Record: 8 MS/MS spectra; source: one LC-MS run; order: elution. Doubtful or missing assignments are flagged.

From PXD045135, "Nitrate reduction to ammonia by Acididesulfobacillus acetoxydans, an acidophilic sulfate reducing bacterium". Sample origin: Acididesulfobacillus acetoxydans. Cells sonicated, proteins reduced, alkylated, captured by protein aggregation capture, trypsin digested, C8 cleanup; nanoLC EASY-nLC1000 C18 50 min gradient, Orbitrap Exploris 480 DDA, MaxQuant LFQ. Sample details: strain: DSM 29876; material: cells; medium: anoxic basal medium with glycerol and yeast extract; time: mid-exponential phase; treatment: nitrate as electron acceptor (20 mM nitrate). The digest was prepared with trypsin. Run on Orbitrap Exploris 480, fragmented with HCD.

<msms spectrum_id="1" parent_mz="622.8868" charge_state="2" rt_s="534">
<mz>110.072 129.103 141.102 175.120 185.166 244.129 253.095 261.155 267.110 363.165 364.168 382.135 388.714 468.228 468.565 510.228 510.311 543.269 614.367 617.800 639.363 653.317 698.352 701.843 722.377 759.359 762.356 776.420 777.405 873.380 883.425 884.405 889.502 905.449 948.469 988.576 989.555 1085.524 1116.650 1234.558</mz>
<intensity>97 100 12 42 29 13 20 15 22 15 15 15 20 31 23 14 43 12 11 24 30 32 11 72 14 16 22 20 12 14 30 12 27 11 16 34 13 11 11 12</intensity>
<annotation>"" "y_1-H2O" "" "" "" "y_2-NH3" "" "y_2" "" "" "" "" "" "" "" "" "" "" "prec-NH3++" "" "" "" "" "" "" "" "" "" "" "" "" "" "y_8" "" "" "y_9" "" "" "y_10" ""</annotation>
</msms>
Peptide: KKVTTALLENK (90%)
Formula: C55H101N15O17
Calculated monoisotopic mass: 1243.7500 Da
Bonds covered: 4 of 10
Species: Acididesulfobacillus acetoxydans
Measured neutral mass: 1243.759 Da

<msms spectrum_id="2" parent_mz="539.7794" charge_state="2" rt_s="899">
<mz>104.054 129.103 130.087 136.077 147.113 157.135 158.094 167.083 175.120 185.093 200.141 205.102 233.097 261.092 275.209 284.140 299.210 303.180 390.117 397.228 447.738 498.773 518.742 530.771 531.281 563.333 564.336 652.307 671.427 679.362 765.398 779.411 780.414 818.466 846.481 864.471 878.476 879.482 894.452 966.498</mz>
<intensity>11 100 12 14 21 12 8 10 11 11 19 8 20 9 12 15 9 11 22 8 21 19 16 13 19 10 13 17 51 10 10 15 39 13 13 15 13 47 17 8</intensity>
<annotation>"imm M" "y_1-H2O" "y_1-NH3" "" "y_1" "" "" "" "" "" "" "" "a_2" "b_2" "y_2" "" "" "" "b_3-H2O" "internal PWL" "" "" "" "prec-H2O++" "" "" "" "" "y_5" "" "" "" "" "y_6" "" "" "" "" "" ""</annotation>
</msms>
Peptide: EMM(ox)PWLKK (99%)
Formula: C49H79N11O12S2
Calculated monoisotopic mass: 1077.5351 Da
Bonds covered: 4 of 7
Species: Acididesulfobacillus acetoxydans
Measured neutral mass: 1077.544 Da

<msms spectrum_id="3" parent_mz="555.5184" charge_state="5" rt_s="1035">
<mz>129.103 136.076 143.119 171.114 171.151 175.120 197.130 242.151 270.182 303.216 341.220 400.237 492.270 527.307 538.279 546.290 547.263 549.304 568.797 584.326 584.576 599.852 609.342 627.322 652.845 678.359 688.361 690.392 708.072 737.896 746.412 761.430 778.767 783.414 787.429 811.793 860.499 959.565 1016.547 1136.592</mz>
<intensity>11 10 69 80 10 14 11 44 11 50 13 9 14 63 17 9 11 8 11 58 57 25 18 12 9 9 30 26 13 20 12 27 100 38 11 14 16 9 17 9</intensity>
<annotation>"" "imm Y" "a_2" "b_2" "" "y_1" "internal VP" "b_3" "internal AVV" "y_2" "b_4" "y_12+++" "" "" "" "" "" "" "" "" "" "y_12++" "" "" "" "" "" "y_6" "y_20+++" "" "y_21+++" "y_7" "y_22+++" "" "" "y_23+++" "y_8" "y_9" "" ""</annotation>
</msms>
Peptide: VAAVVPDSAHRPIVYPAAVVAGSKDKR (99%)
Formula: C124H205N37O35
Calculated monoisotopic mass: 2772.5399 Da
Bonds covered: 13 of 26
Species: Acididesulfobacillus acetoxydans
Measured neutral mass: 2772.556 Da

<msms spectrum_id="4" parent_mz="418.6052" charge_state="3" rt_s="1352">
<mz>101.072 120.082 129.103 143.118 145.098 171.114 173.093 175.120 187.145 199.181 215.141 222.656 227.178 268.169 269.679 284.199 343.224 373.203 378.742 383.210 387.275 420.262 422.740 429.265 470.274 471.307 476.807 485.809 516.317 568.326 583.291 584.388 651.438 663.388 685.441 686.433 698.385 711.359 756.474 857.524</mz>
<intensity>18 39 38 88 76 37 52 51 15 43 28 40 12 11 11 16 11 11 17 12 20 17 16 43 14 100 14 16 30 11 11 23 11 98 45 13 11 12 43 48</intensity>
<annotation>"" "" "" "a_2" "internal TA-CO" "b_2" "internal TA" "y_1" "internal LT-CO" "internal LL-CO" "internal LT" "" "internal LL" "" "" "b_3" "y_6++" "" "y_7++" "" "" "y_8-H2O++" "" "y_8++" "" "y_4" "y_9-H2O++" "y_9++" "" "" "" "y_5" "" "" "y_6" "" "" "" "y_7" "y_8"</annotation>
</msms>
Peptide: GLLLTATLPAKR (99%)
Formula: C57H104N16O15
Calculated monoisotopic mass: 1252.7867 Da
Bonds covered: 8 of 11
Species: Acididesulfobacillus acetoxydans
Measured neutral mass: 1252.794 Da

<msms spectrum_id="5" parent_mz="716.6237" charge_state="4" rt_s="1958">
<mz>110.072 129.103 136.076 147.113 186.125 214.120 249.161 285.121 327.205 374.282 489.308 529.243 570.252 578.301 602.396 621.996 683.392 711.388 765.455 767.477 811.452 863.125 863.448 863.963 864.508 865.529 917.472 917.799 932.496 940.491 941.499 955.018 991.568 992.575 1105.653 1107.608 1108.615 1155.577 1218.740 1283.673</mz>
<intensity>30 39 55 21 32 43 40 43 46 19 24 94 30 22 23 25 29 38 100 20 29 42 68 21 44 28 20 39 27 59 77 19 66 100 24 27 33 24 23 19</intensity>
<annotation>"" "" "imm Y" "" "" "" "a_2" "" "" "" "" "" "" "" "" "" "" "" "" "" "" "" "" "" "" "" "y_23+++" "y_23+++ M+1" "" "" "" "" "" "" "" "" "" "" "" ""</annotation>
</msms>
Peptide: IYGTAFEKQADLDDYLFKLEEAKR (55%); other (45%)
Measured neutral mass: 2862.466 Da
Further peaks fit a co-eluting peptide: GLLHYVGAEVDQVYLDKVK (3+, m/z 716.06): y_1 147.113, b_6 683.392, y_6 765.455, b_9 940.491, y_8 992.575, y_9 1107.608

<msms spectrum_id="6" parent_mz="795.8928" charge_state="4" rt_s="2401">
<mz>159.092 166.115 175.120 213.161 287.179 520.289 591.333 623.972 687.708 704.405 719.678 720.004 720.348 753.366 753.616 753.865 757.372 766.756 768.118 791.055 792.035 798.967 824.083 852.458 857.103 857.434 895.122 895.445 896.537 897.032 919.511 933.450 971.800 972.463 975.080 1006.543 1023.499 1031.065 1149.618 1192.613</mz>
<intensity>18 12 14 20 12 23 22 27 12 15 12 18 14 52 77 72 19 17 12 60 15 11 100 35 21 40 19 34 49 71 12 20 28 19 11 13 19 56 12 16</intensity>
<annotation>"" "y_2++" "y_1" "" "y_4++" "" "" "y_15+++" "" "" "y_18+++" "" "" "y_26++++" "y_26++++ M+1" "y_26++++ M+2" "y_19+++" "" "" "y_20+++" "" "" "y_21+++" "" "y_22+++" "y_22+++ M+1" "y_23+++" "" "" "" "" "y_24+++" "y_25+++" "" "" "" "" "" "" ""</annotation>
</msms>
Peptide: LGPDDNVVTIATDGFDRYPSVMEDLERR (90%)
Formula: C136H214N38O48S
Calculated monoisotopic mass: 3179.5193 Da
Bonds covered: 13 of 27
Species: Acididesulfobacillus acetoxydans
Measured neutral mass: 3179.542 Da
Further peaks fit a co-eluting peptide: WQNIGADDPVVWSSQIAPFTR (3+, m/z 796.40): y_4 520.289, y_5 591.333, y_8 919.511, y_9 1006.543, y_10 1192.613

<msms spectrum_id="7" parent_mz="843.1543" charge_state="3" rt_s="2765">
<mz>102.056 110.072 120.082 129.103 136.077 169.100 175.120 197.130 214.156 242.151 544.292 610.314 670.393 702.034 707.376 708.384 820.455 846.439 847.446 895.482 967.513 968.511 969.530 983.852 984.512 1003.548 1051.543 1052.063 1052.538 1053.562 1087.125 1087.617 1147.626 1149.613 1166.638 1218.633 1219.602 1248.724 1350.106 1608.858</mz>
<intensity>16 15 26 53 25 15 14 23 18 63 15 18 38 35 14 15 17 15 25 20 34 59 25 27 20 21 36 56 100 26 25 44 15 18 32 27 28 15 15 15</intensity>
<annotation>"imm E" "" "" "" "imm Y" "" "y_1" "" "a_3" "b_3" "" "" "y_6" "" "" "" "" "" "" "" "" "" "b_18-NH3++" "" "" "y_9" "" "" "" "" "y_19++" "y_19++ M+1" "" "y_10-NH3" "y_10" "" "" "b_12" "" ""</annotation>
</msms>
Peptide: GALIPVLQKAQEIYGYLPADVLR (90%)
Formula: C118H191N29O32
Calculated monoisotopic mass: 2526.4210 Da
Bonds covered: 7 of 22
Species: Acididesulfobacillus acetoxydans
Measured neutral mass: 2526.441 Da

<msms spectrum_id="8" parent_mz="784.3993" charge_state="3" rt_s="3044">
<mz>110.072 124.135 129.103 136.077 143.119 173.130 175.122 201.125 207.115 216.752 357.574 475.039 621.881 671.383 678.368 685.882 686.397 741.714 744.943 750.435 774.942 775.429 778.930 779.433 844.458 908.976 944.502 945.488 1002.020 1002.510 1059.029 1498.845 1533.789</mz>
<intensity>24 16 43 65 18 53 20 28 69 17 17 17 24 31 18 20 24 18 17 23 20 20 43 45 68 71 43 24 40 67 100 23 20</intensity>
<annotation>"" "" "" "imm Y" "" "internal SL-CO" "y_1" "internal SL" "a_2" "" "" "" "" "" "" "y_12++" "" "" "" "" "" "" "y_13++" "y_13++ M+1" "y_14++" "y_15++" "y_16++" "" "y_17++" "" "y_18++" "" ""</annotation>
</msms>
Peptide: AYNDAEMWEGIESLLGQIRR (90%)
Formula: C102H159N29O33S
Calculated monoisotopic mass: 2350.1376 Da
Bonds covered: 8 of 19
Species: Acididesulfobacillus acetoxydans
Measured neutral mass: 2350.176 Da